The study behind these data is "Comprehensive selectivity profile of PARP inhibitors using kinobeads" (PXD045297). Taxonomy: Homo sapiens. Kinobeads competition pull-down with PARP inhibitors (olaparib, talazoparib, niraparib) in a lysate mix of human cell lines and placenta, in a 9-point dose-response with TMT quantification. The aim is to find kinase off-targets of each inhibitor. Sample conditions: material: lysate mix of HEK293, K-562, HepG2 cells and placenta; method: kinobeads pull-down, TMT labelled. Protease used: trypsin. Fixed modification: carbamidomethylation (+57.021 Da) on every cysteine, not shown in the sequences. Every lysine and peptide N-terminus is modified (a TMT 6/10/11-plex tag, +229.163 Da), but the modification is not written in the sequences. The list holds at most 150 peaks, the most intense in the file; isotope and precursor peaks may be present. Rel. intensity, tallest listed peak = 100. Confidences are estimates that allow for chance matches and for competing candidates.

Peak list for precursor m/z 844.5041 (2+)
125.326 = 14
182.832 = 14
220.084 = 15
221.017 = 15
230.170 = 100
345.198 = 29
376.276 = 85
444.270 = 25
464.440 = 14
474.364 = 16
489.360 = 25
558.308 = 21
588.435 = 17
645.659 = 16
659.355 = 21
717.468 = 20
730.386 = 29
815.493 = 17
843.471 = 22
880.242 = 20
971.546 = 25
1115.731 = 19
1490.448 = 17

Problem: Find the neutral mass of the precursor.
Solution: Applying (m/z − 1.00728) × 2 yields 1686.994 Da.

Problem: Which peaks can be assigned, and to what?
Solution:
  376.276 y1
  489.360 y2
  588.435 y3
  717.468 y4
  345.198 b1
  444.270 b2
  558.308 b3
  659.355 b4
  730.386 b5
  971.546 b7
  230.170 whole tag

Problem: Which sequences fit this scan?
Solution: DVNTALQEVLK
Confidence: confident, 99%
Competing matches: -

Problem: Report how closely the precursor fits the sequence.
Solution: The m/z calculates to 844.5034, so the error is +0.9 ppm.